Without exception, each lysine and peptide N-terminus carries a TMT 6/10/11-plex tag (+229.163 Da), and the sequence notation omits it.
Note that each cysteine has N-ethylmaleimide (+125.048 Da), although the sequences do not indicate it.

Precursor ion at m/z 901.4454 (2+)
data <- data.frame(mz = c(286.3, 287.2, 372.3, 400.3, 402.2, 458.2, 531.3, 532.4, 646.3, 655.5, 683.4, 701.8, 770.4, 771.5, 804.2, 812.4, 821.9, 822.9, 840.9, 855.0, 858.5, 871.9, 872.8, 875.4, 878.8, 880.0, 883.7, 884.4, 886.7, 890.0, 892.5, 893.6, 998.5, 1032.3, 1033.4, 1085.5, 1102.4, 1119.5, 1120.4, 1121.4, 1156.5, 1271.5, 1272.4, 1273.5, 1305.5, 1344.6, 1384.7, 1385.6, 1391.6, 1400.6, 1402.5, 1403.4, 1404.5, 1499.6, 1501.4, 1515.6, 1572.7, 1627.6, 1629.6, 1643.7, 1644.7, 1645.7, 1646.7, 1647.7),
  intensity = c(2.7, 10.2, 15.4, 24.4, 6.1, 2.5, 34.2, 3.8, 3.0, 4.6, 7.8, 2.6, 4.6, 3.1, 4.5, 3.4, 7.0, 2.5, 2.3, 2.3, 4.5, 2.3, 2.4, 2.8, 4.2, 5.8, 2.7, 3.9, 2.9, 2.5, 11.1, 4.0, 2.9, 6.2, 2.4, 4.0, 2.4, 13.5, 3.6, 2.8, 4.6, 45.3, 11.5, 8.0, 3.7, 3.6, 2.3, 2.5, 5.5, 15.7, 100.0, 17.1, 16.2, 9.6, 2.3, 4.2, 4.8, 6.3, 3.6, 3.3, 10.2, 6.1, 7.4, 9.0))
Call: GLPWSCSADEVQR (99%)
Mods: only the fixed ones
Molecular formula: C75[13C]4H121N20[15N]O25S
Monoisotopic mass: 1800.8668 Da
Backbone bonds with an ion: 12 of 12
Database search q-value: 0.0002
Protein: Heterogeneous nuclear ribonucleoprotein H (Hnrnph1, O35737)
Position in protein: 17-29
Protein's organism: Mus musculus
Observed mass: 1800.876 Da
Order not fixed by the main ion series: none
Peaks accounted for:
b1 287.2
a2 372.3
b2 400.3
y3 402.2
y4 531.3
y4 M+1 532.4
y5 646.3
a4 655.5
b4 683.4
y11++ 701.8
b5 770.4
y7 804.2
precursor-H2O++ 892.5
b6 998.5
y8 1032.3
y8 M+1 1033.4
b7 1085.5
y9-NH3 1102.4
y9 1119.5
y9 M+1 1120.4
b8 1156.5
b9 1271.5
b9 M+1 1272.4
y10 1305.5
y11-H2O 1384.7
y11-NH3 1385.6
b10 1400.6
y11 1402.5
y11 M+1 1403.4
b11 1499.6
y12 1515.6
b12 1627.6

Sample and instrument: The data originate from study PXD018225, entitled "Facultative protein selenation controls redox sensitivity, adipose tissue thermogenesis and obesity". The biological material was derived from Mus musculus. The digestion used trypsin. Acquisition details: instrument LTQ Orbitrap Velos, fragmentation CID. Low-resolution MS/MS; allow 0.5 m/z on fragment masses.